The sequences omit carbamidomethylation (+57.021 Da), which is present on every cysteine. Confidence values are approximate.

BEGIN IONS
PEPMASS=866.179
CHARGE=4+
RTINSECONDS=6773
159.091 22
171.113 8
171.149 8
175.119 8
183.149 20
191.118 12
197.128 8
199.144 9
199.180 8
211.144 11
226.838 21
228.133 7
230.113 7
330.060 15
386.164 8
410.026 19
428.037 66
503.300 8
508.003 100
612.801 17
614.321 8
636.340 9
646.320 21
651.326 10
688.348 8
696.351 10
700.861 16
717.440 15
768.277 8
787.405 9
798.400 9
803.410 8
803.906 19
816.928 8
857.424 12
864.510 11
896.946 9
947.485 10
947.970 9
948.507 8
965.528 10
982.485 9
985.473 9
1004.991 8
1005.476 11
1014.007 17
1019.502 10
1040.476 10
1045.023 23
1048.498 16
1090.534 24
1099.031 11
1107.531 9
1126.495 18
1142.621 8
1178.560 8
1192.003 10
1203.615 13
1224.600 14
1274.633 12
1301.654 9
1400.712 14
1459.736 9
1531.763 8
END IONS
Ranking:
1) KNFITLFTGNETSDTWFNAAIAMNKPWSEK [high, 99%]
Modifications: none; Calculated mass: 3460.6762 Da; Bond coverage: 16 of 29; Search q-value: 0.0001; Protein: RNA polymerase sigma factor RpoD (rpoD, P00579); Species: Escherichia coli; Observed mass: 3460.687 Da; Residues whose order the peaks leave open: K1-I4, T5-L6, G9-E11, N18-A19, M23-K25, P26-K30
Peak labels:
immonium W	159.091
b4	503.300
y5	646.320
b6	717.440
y14(2+)	803.906
b7	864.510
y15(2+)	896.946
y16(2+)	947.485
b8-NH3	948.507
b8	965.528
y17(2+)	1004.991
y8	1019.502
y18(2+)	1048.498
y9	1090.534
y19(2+)	1099.031
y10	1203.615
y11	1274.633
y13	1459.736

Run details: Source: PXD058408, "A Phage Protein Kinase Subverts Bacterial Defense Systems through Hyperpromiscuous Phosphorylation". Organism of origin: Escherichia coli. Sample details: material: cells. The proteins had been digested by trypsin. The technique used to fragment the peptides was HCD.